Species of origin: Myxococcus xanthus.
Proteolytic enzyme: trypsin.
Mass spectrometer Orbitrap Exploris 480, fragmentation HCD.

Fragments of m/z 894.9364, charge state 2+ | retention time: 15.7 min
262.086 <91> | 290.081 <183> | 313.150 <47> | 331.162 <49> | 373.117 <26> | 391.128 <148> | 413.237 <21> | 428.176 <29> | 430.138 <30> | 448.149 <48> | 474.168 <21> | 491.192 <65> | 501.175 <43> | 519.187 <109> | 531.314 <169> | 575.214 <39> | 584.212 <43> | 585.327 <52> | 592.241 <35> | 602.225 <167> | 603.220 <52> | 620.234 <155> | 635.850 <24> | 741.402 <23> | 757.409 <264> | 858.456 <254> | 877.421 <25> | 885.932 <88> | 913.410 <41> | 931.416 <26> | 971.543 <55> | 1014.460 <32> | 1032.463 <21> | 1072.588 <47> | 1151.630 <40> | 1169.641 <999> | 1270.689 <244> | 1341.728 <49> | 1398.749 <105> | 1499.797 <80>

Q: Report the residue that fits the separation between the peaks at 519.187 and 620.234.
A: The difference is 101.047, which corresponds to threonine (T), residue mass 101.048.

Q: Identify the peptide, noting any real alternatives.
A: C[Carbamidomethyl]ETGATPTITPEPSTVK 0.99

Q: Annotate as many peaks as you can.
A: 531.314 -> y5, 757.409 -> y7, 858.456 -> y8, 971.543 -> y9, 1072.588 -> y10, 1169.641 -> y11, 585.327 -> y11²⁺, 1270.689 -> y12, 635.850 -> y12²⁺, 1341.728 -> y13, 1398.749 -> y14, 1499.797 -> y15, 290.081 -> b2, 391.128 -> b3, 448.149 -> b4, 519.187 -> b5, 620.234 -> b6, 931.416 -> b9, 1032.463 -> b10, 1151.630 -> y11-H2O, 741.402 -> y15-H2O²⁺, 373.117 -> b3-H2O, 430.138 -> b4-H2O, 501.175 -> b5-H2O, 602.225 -> b6-H2O, 913.410 -> b9-H2O, 1014.460 -> b10-H2O, 262.086 -> a2, 491.192 -> a5, 592.241 -> a6, 885.932 -> precursor-H2O²⁺, 331.162 -> internal TGAT, 413.237 -> internal TPTI

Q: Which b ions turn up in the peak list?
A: b2, b3, b4, b5, b6, b9 and b10.